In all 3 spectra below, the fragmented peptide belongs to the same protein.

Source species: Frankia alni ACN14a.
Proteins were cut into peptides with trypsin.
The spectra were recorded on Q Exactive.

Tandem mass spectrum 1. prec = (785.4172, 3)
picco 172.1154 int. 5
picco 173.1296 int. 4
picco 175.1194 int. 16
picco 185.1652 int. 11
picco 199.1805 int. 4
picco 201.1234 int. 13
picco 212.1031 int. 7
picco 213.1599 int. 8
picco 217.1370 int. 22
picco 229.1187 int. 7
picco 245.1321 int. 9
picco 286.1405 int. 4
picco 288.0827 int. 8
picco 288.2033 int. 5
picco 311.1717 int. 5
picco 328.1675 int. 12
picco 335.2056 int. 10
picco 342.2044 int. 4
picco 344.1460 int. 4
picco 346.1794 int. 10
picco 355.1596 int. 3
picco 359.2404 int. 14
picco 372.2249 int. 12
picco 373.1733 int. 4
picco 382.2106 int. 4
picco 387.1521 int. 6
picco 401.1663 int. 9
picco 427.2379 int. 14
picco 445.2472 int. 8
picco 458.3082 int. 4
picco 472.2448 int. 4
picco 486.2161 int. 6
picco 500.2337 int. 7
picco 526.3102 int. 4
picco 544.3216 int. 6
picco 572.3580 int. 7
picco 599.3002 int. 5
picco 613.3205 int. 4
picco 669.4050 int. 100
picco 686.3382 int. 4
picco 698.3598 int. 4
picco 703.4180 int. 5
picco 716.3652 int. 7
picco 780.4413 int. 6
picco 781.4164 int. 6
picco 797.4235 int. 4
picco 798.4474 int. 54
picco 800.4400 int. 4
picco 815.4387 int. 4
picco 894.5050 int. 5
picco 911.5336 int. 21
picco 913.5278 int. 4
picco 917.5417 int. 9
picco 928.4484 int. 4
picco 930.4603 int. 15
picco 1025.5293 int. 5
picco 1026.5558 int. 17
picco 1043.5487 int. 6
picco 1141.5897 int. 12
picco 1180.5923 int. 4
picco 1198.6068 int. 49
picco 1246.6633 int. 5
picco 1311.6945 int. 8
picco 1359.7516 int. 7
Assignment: MITVVGDVDLIGDDIEPNVALR 0.99
Fragment ions:
picco 172.1154 int. 5 <?>
picco 173.1296 int. 4 <TV-CO internal>
picco 175.1194 int. 16 <y1+>
picco 185.1652 int. 11 <?>
picco 199.1805 int. 4 <?>
picco 201.1234 int. 13 <TV internal>
picco 212.1031 int. 7 <PN internal>
picco 213.1599 int. 8 <?>
picco 217.1370 int. 22 <a2+>
picco 229.1187 int. 7 <DL internal>
picco 245.1321 int. 9 <b2+>
picco 286.1405 int. 4 <IGD internal>
picco 288.0827 int. 8 <GDD internal>
picco 288.2033 int. 5 <y2+>
picco 311.1717 int. 5 <PNV internal>
picco 328.1675 int. 12 <b3-H2O+>
picco 335.2056 int. 10 <y6++>
picco 342.2044 int. 4 <DLI internal>
picco 344.1460 int. 4 <DDI internal>
picco 346.1794 int. 10 <b3+>
picco 355.1596 int. 3 <?>
picco 359.2404 int. 14 <y3+>
picco 372.2249 int. 12 <?>
picco 373.1733 int. 4 <?>
picco 382.2106 int. 4 <PNVA internal>
picco 387.1521 int. 6 <GDVD internal>
picco 401.1663 int. 9 <IGDD internal>
picco 427.2379 int. 14 <b4-H2O+>
picco 445.2472 int. 8 <b4+>
picco 458.3082 int. 4 <y4+>
picco 472.2448 int. 4 <?>
picco 486.2161 int. 6 <?>
picco 500.2337 int. 7 <?>
picco 526.3102 int. 4 <b5-H2O+>
picco 544.3216 int. 6 <b5+>
picco 572.3580 int. 7 <y5+>
picco 599.3002 int. 5 <?>
picco 613.3205 int. 4 <?>
picco 669.4050 int. 100 <y6+>
picco 686.3382 int. 4 <?>
picco 698.3598 int. 4 <b7-H2O+>
picco 703.4180 int. 5 <?>
picco 716.3652 int. 7 <b7+>
picco 780.4413 int. 6 <y7-H2O+>
picco 781.4164 int. 6 <y7-NH3+>
picco 797.4235 int. 4 <b8-H2O+>
picco 798.4474 int. 54 <y7+>
picco 800.4400 int. 4 <?>
picco 815.4387 int. 4 <b8+>
picco 894.5050 int. 5 <y8-NH3+>
picco 911.5336 int. 21 <y8+>
picco 913.5278 int. 4 <?>
picco 917.5417 int. 9 <?>
picco 928.4484 int. 4 <?>
picco 930.4603 int. 15 <b9+>
picco 1025.5293 int. 5 <b10-H2O+>
picco 1026.5558 int. 17 <y9+>
picco 1043.5487 int. 6 <b10+>
picco 1141.5897 int. 12 <y10+>
picco 1180.5923 int. 4 <y11-H2O+>
picco 1198.6068 int. 49 <y11+>
picco 1246.6633 int. 5 <?>
picco 1311.6945 int. 8 <y12+>
picco 1359.7516 int. 7 <?>

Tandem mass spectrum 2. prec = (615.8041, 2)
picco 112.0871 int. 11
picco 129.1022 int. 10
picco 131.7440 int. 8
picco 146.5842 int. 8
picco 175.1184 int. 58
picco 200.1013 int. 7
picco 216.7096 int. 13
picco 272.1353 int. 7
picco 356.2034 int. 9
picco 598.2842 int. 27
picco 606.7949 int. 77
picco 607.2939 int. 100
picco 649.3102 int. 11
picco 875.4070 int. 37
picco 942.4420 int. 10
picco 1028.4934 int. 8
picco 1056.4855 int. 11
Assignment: QARPEAASMNR 0.99
Fragment ions:
picco 112.0871 int. 11 <immonium R-NH3>
picco 129.1022 int. 10 <?>
picco 131.7440 int. 8 <?>
picco 146.5842 int. 8 <?>
picco 175.1184 int. 58 <y1+>
picco 200.1013 int. 7 <b2+>
picco 216.7096 int. 13 <?>
picco 272.1353 int. 7 <y2-NH3+>
picco 356.2034 int. 9 <b3+>
picco 598.2842 int. 27 <?>
picco 606.7949 int. 77 <precursor-H2O++>
picco 607.2939 int. 100 <precursor-NH3++>
picco 649.3102 int. 11 <y6+>
picco 875.4070 int. 37 <y8+>
picco 942.4420 int. 10 <b9+>
picco 1028.4934 int. 8 <a10+>
picco 1056.4855 int. 11 <b10+>

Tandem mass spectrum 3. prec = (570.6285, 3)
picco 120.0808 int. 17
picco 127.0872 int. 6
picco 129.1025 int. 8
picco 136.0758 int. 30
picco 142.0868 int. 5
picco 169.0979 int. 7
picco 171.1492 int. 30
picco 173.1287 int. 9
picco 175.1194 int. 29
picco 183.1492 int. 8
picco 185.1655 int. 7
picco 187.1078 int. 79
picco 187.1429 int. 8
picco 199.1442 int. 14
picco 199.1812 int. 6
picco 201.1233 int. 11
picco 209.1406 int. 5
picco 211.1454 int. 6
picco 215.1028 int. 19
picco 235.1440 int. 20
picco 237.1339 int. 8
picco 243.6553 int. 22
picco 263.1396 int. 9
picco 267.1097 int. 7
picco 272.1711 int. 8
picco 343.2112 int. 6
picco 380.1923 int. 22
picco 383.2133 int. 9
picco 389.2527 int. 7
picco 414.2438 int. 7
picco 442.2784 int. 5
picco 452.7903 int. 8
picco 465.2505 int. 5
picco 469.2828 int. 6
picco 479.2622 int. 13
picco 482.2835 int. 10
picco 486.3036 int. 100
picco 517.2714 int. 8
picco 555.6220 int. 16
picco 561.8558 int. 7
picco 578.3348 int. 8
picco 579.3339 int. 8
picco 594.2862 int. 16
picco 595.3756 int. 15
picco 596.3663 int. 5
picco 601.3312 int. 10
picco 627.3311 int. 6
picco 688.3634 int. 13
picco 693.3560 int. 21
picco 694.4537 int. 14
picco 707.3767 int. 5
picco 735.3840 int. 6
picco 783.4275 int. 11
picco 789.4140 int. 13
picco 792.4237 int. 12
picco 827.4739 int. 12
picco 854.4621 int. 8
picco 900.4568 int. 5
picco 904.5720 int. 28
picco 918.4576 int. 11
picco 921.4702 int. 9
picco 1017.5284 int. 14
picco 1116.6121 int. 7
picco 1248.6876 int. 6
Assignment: DVLEHVVETSDPTLR 0.99
Fragment ions:
picco 120.0808 int. 17 <?>
picco 127.0872 int. 6 <?>
picco 129.1025 int. 8 <?>
picco 136.0758 int. 30 <?>
picco 142.0868 int. 5 <?>
picco 169.0979 int. 7 <?>
picco 171.1492 int. 30 <VV-CO internal>
picco 173.1287 int. 9 <?>
picco 175.1194 int. 29 <y1+>
picco 183.1492 int. 8 <?>
picco 185.1655 int. 7 <?>
picco 187.1078 int. 79 <a2+>
picco 187.1429 int. 8 <?>
picco 199.1442 int. 14 <VV internal>
picco 199.1812 int. 6 <?>
picco 201.1233 int. 11 <?>
picco 209.1406 int. 5 <HV-CO internal>
picco 211.1454 int. 6 <?>
picco 215.1028 int. 19 <b2+>
picco 235.1440 int. 20 <y4-NH3++>
picco 237.1339 int. 8 <HV internal>
picco 243.6553 int. 22 <y4++>
picco 263.1396 int. 9 <?>
picco 267.1097 int. 7 <EH internal>
picco 272.1711 int. 8 <?>
picco 343.2112 int. 6 <?>
picco 380.1923 int. 22 <LEH internal>
picco 383.2133 int. 9 <?>
picco 389.2527 int. 7 <y3+>
picco 414.2438 int. 7 <?>
picco 442.2784 int. 5 <?>
picco 452.7903 int. 8 <?>
picco 465.2505 int. 5 <?>
picco 469.2828 int. 6 <y4-NH3+>
picco 479.2622 int. 13 <VLEH internal>
picco 482.2835 int. 10 <?>
picco 486.3036 int. 100 <y4+>
picco 517.2714 int. 8 <?>
picco 555.6220 int. 16 <?>
picco 561.8558 int. 7 <?>
picco 578.3348 int. 8 <?>
picco 579.3339 int. 8 <?>
picco 594.2862 int. 16 <b5+>
picco 595.3756 int. 15 <?>
picco 596.3663 int. 5 <?>
picco 601.3312 int. 10 <y5+>
picco 627.3311 int. 6 <y11++>
picco 688.3634 int. 13 <y6+>
picco 693.3560 int. 21 <b6+>
picco 694.4537 int. 14 <?>
picco 707.3767 int. 5 <?>
picco 735.3840 int. 6 <?>
picco 783.4275 int. 11 <?>
picco 789.4140 int. 13 <y7+>
picco 792.4237 int. 12 <b7+>
picco 827.4739 int. 12 <?>
picco 854.4621 int. 8 <?>
picco 900.4568 int. 5 <y8-H2O+>
picco 904.5720 int. 28 <?>
picco 918.4576 int. 11 <y8+>
picco 921.4702 int. 9 <b8+>
picco 1017.5284 int. 14 <y9+>
picco 1116.6121 int. 7 <?>
picco 1248.6876 int. 6 <?>

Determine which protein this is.
Membrane transport protein (Cation efflux) (FRAAL3261, Q0RKQ0).

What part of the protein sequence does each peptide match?
QARPEAASMNR (165-175), DVLEHVVETSDPTLR (176-190), MITVVGDVDLIGDDIEPNVALR (286-307).

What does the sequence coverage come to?
Coverage: 48 of 349 residues, 14%.